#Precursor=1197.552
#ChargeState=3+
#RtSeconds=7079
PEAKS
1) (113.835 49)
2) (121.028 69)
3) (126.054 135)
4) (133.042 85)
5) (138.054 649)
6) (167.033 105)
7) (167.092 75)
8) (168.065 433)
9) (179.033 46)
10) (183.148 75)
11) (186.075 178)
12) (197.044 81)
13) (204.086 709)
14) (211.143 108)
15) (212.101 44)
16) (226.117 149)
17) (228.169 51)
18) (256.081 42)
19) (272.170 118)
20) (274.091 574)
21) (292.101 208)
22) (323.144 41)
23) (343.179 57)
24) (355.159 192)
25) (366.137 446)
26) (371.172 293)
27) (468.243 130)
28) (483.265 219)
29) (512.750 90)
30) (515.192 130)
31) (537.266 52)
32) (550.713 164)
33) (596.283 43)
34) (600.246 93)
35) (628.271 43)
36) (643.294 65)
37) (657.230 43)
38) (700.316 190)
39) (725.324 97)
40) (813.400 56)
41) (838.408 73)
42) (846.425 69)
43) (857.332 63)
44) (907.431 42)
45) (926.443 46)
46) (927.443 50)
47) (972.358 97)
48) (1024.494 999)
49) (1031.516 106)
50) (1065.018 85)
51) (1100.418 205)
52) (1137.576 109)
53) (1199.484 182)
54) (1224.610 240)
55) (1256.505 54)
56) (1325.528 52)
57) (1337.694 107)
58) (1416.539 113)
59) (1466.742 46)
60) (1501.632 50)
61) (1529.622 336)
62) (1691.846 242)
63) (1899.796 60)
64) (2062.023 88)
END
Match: H(+57.02)QC(+57.02)TC(+57.02)IDGAVGC(+57.02)IPLC(+57.02)PQELSLPNLGC(+57.02)PNPR (0.60) / (+57.02)-HQC(+57.02)TC(+57.02)IDGAVGC(+57.02)IPLC(+57.02)PQELSLPNLGC(+57.02)PNPR (0.10)
Neutral mass: 3589.634 Da
Fragment annotation under the best match: [(133.042, "C(cam) immonium"), (167.092, "a1"), (183.148, "internal IP-28"), (211.143, "internal IP"), (212.101, "internal PN"), (226.117, "internal PQ"), (272.170, "y2"), (323.144, "b2"), (355.159, "internal PQE"), (371.172, "internal C(+57.02)IP"), (468.243, "internal PQEL"), (483.265, "y4"), (512.750, "y9(2+)"), (515.192, "b8(2+)"), (550.713, "b9(2+)"), (596.283, "internal PLC(+57.02)PQ"), (600.246, "b10(2+)"), (643.294, "y5"), (700.316, "y6"), (725.324, "internal PLC(+57.02)PQE"), (813.400, "y7"), (846.425, "y15(2+)"), (857.332, "b6"), (926.443, "y16(2+)"), (927.443, "y8"), (972.358, "b7"), (1024.494, "y9"), (1031.516, "y18(2+)"), (1100.418, "b9"), (1137.576, "y10"), (1199.484, "b10"), (1224.610, "y11"), (1256.505, "b11"), (1337.694, "y12"), (1416.539, "b12"), (1466.742, "y13"), (1501.632, "a13"), (1529.622, "b13"), (1691.846, "y15"), (1899.796, "b16"), (2062.023, "y18")]

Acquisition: The sample was taken from Homo sapiens. The sample: strain: LN308 glioblastoma cell line; material: conditioned medium (secretome); medium: serum-free DMEM; extract: ethanol-precipitated proteins, tryptic digest. Digestion was done with trypsin. Measured on Q Exactive (HCD).